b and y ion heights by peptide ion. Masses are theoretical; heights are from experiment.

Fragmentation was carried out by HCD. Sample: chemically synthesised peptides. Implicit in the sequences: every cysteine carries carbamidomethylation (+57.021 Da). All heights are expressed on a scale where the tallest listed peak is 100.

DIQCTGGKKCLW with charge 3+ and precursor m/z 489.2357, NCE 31
205.10|37 (y1)
229.12|34 (b2)
318.18|19 (y2)
357.18|4 (b3)
396.22|2 (y6(2+))
424.73|15 (y7(2+))
475.25|28 (y8(2+))
478.21|7 (y3)
494.75|43 (b9(2+))
555.27|81 (y9(2+))
606.31|12 (y4)
619.29|100 (y10(2+))
675.84|3 (y11(2+))
734.40|4 (y5)
791.42|6 (y6)
848.44|23 (y7)
949.49|24 (y8)
1109.52|4 (y9)

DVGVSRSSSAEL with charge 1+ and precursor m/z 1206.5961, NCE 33
272.12|7 (b3)
371.19|8 (b4)
458.22|3 (b5)
614.33|15 (b6)
788.39|3 (b8)
946.46|2 (b10)
992.50|4 (y10)
1075.50|20 (b11)
1091.57|100 (y11)

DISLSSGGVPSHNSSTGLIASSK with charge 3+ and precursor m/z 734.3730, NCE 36
147.11|41 (y1)
229.12|52 (b2)
234.14|22 (y2)
316.15|44 (b3)
321.18|29 (y3)
392.21|40 (y4)
505.30|11 (y5)
601.31|25 (y12(2+))
644.83|9 (y13(2+))
693.35|100 (y14(2+))
742.89|10 (y15(2+))
799.91|19 (y17(2+))
843.43|17 (y18(2+))
863.48|6 (y9)
886.94|27 (y19(2+))
950.52|13 (y10)
987.00|14 (y21(2+))
1064.56|14 (y11)
1385.70|13 (y14)

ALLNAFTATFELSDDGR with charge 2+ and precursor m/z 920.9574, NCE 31
175.12|6 (y1)
185.13|33 (b2)
232.14|38 (y2)
298.21|12 (b3)
347.17|23 (y3)
412.26|11 (b4)
462.19|8 (y4)
483.29|22 (b5)
549.23|24 (y5)
606.28|2 (y11(2+))
630.36|5 (b6)
662.31|23 (y6)
731.41|3 (b7)
791.35|24 (y7)
938.42|37 (y8)
1039.47|56 (y9)
1110.51|58 (y10)
1211.55|100 (y11)
1358.62|74 (y12)
1429.66|30 (y13)
1543.70|27 (y14)
1656.79|4 (y15)